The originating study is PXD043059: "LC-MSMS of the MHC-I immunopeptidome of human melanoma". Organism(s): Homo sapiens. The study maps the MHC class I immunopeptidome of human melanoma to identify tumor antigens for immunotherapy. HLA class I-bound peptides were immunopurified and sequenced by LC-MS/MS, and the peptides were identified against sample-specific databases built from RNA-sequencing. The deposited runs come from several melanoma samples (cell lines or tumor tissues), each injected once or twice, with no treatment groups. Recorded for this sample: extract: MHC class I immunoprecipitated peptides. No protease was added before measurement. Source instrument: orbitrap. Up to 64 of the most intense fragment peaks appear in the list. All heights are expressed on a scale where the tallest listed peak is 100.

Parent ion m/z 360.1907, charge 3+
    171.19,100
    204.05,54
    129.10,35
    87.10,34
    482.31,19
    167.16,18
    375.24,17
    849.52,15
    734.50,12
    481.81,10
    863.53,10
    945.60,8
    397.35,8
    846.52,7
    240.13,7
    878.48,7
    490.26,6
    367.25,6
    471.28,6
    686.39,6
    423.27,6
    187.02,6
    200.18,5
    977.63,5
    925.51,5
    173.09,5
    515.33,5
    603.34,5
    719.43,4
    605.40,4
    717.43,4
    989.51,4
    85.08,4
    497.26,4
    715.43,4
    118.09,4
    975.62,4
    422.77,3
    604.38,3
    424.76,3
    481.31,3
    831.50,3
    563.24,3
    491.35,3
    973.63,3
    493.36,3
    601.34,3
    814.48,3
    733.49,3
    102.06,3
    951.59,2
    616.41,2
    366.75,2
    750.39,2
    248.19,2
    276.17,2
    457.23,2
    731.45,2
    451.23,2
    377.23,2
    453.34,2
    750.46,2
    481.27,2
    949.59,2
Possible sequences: {"AEKM[Oxidation]LDTRV": "probable, 90%"}
Calculated mass: 1077.5488 Da; Precursor mass error: +1.3 ppm; Intensity explained: 11%; Bonds covered: 6 of 8; From protein: Transport and Golgi organization protein 1 homolog (MIA3, Q5JRA6); Neutral mass: 1077.550 Da; Order not fixed by the main ion series: A1-E2, T7-R8
Peak annotations:
ion	m/z
immonium E	102.06
y1	118.09
a2	173.09
y3	375.24
y4	490.26
y5	603.34
y6-CH4SO	686.39
y6	750.39
y7-CH4SO	814.48
y7	878.48
y8-H2O	989.51